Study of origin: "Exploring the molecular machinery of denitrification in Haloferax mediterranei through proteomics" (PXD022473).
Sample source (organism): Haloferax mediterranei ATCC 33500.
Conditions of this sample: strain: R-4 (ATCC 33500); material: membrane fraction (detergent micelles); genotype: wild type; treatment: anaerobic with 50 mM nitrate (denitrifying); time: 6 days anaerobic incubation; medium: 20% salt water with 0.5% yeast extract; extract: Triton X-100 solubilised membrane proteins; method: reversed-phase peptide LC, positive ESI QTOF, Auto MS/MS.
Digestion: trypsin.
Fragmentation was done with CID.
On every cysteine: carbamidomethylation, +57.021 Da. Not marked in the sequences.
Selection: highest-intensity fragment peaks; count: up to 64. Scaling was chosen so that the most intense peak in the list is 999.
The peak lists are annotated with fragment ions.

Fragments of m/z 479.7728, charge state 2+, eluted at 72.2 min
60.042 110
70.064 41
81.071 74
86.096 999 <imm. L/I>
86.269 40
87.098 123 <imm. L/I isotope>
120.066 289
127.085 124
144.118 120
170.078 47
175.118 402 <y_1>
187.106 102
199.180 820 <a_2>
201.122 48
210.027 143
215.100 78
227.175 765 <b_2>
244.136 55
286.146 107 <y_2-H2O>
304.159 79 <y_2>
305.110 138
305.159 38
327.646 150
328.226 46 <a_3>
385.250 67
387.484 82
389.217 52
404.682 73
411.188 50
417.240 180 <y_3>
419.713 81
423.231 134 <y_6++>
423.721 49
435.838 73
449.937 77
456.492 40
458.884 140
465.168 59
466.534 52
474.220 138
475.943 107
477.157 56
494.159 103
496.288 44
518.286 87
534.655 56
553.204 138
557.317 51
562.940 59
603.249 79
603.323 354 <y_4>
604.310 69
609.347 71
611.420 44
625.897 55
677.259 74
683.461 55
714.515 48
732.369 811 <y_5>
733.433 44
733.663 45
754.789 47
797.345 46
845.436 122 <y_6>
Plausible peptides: {"LLEWLER": 0.99}
PTMs: none; Calculated mass: 957.5284 Da; Precursor error: +2.8 ppm; Explained intensity: 55%; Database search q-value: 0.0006; Protein match: 6-hydroxymethyl-7,8-dihydropterin pyrophosphokinase (mptE, I3R8L5); Protein's organism: Haloferax mediterranei; Precursor neutral mass: 957.531 Da; Order not shown by the fragments: none